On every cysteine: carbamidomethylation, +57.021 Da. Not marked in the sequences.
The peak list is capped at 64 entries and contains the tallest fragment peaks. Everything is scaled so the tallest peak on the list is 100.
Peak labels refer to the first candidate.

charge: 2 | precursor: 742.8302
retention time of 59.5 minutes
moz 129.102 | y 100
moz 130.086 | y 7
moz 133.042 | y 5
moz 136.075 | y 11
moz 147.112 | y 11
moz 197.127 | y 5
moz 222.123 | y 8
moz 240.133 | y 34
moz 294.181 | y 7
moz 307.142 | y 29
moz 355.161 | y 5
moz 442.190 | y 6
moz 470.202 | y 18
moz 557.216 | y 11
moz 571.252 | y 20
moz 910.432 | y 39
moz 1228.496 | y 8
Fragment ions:
y1-H2O	129.102
y1-NH3	130.086
imm. C(cam)	133.042
imm. Y	136.075
y1	147.112
b2-H2O	240.133
y2	307.142
b3-H2O	355.161
b4-H2O	442.190
y3	470.202
b5-H2O	557.216
y4	571.252
y7	910.432
Proposed sequence: EKDSDPLETYCK
Confidence in the match: 0.90
Close rivals: none found
Mods: only the fixed ones | Calculated monoisotopic mass: 1483.6501 Da | Mass error: -2.8 ppm | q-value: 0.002 | Observed mass: 1483.646 Da | Residues whose order the peaks leave open: E1-D5, P6-E8

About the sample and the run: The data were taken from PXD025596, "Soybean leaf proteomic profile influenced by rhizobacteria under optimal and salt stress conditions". Sample source (organism): Glycine max. Sample conditions: material: leaf; setting: growth chamber, vermiculite; time: 28 days after planting. Enzyme: trypsin. MS used: Q Exactive HF.